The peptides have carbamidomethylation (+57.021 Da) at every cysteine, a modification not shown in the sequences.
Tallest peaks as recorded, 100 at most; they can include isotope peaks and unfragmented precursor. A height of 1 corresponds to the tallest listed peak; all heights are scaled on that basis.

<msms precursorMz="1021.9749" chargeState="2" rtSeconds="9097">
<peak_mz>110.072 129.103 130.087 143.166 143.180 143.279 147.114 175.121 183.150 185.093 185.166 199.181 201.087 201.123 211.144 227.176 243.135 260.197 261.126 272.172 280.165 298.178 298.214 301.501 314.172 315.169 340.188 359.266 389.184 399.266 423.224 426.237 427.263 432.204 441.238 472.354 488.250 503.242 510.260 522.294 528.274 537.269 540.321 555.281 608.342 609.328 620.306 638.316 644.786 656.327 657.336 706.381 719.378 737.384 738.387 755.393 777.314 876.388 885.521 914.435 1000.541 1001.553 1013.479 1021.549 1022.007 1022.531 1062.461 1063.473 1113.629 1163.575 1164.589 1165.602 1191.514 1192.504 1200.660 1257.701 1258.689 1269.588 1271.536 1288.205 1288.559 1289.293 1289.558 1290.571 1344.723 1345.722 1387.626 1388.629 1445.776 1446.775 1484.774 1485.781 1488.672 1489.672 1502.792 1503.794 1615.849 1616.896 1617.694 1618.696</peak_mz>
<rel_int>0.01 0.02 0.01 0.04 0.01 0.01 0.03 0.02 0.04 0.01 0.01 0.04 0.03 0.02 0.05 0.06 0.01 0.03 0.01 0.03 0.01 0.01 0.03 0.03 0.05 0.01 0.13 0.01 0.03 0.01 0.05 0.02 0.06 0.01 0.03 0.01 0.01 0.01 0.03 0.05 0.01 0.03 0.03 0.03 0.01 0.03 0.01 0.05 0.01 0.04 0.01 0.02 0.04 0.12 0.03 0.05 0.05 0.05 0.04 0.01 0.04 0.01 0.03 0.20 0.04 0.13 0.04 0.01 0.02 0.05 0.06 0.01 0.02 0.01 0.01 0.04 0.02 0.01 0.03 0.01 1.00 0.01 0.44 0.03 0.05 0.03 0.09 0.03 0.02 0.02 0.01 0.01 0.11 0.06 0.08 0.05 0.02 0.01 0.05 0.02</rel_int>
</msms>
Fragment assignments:
mz,ion
175.121,y(1)
272.172,y(2)
432.204,y(3)
503.242,y(4)
777.314,y(6)
876.388,y(7)
1062.461,y(8)
1191.514,y(9)
1288.559,y(10)
644.786,y(10) 2+
1387.626,y(11)
1488.672,y(12)
1617.694,y(13)
914.435,y(15) 2+
426.237,b(5)
555.281,b(6)
656.327,b(7)
755.393,b(8)
1271.536,y(10)-NH3
537.269,b(6)-H2O
638.316,b(7)-H2O
737.384,b(8)-H2O
1013.479,p-NH3 2+
183.150,int. PL-CO
185.093,int. SP
201.123,int. TV
211.144,int. PL
243.135,int. LE
280.165,int. SPL-H2O
298.178,int. SPL
340.188,int. PLE
441.238,int. PLET
657.336,b(7) isotope
738.387,b(8)-H2O isotope
1063.473,y(8) isotope
1289.558,y(10) isotope
1290.571,y(10) 2nd isotope
1388.629,y(11) isotope
1489.672,y(12) isotope
1618.696,y(13) isotope
Best match: GASPLETVPEWVNCACPR
Certainty: very strong, 99%
Chemical formula: C87H135N25O28S2; Calculated mass: 2041.9350 Da; Mass error: +0.1 ppm; Matched intensity: 60%; Cleavages seen: 13 of 17; Organism: Gallus gallus

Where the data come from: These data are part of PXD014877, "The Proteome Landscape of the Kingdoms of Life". Conditions of this sample: organism: Gallus gallus; fraction: high-pH fraction 7. The digestion used trypsin. MS instrument: Q Exactive | fragmentation: HCD.